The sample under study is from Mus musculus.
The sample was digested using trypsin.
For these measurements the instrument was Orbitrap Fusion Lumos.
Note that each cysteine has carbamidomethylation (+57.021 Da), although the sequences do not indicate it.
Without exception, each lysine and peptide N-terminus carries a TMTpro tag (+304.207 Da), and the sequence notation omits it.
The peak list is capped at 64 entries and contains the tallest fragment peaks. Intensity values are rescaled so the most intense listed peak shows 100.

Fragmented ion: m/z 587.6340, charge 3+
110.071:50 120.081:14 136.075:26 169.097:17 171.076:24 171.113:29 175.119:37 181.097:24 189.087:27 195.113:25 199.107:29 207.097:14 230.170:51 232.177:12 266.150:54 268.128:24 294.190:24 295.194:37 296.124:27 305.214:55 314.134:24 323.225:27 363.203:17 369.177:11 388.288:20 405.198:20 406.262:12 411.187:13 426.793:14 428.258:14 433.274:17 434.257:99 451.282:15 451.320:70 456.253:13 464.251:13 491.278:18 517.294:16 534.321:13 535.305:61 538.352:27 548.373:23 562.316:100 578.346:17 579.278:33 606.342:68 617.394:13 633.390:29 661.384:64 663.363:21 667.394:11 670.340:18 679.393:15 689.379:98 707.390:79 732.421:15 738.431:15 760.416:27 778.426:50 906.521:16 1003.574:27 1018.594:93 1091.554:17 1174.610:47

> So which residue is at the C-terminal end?
Threonine (T)

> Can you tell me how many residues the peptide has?
15 residues long.

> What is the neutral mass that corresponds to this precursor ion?
Multiplying (m/z − 1.00728) by 3 gives a neutral mass of 1759.880 Da.

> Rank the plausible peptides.
ETATAPTDPPAPTST
How sure: very strong, 99%

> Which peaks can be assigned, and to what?
189.087 y2-H2O | 207.097 y2 | 266.150 internal PPA | 296.124 internal PTD-H2O | 305.214 intact tag | 314.134 internal PTD | 363.203 internal PPAP | 405.198 y4 | 406.262 a1 | 411.187 internal PTDP | 434.257 b1 | 464.251 internal PPAPT | 517.294 b2-H2O | 535.305 b2 | 578.346 a3 | 579.278 internal PTDPPA | 606.342 b3 | 670.340 y7 | 679.393 a4 | 689.379 b4-H2O | 707.390 b4 | 760.416 b5-H2O | 778.426 b5 | 1091.554 b8
Probable co-eluting peptide: EQVPPPAAESK [z=3] - 451.320 y1 | 538.352 y2 | 562.316 b2 | 661.384 b3 | 667.394 y3 | 738.431 y4 | 906.521 y6 | 1003.574 y7